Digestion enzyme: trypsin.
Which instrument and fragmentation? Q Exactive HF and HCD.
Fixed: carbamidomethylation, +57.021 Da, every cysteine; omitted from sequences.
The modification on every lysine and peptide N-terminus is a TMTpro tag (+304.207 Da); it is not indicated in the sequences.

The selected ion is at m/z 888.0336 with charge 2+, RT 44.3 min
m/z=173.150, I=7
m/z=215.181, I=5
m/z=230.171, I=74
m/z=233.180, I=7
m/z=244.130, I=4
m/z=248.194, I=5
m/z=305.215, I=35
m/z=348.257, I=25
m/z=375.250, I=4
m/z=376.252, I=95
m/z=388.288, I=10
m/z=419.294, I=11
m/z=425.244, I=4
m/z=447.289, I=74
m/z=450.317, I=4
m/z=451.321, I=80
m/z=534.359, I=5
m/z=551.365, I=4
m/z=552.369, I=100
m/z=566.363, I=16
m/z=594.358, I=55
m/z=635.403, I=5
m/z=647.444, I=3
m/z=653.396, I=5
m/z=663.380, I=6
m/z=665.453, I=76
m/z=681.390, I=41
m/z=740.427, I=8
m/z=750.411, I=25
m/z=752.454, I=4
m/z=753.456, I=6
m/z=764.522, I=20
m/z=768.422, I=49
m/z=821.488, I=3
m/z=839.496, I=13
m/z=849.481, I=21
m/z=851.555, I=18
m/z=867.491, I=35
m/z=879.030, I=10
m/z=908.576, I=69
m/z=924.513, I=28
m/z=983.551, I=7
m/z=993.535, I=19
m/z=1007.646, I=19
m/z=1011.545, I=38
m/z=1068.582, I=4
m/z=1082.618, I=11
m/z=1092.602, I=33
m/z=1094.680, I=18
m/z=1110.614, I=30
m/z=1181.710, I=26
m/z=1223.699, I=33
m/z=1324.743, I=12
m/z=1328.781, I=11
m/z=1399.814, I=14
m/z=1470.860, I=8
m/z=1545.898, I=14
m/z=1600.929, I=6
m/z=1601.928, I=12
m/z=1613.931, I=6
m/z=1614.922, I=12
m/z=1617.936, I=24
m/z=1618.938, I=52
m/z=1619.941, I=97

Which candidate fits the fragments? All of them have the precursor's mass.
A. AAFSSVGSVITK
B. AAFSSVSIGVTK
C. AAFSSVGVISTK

(A)
Tally of matched b and y ions: 22 for A, 16 for B and 18 for C.

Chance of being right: 99%
Marked peaks:
mz,ion
451.321,y1+ +K
552.369,y2+ +T
665.453,y3+ +I
764.522,y4+ +V
851.555,y5+ +S
908.576,y6+ +G
1007.646,y7+ +V
1094.680,y8+ +S
1181.710,y9+ +S
1328.781,y10+ +F
1399.814,y11+ +A
376.252,b1+ +A
447.289,b2+ +A
594.358,b3+ +F
681.390,b4+ +S
768.422,b5+ +S
867.491,b6+ +V
924.513,b7+ +G
1011.545,b8+ +S
1110.614,b9+ +V
1223.699,b10+ +I
1324.743,b11+ +T
534.359,y2-H2O+
647.444,y3-H2O+
663.380,b4-H2O+
750.411,b5-H2O+
849.481,b6-H2O+
993.535,b8-H2O+
1092.602,b9-H2O+
348.257,a1+
419.294,a2+
566.363,a3+
653.396,a4+
740.427,a5+
839.496,a6+
983.551,a8+
1082.618,a9+
879.030,precursor-H2O++
244.130,int SVG
305.215,tag ion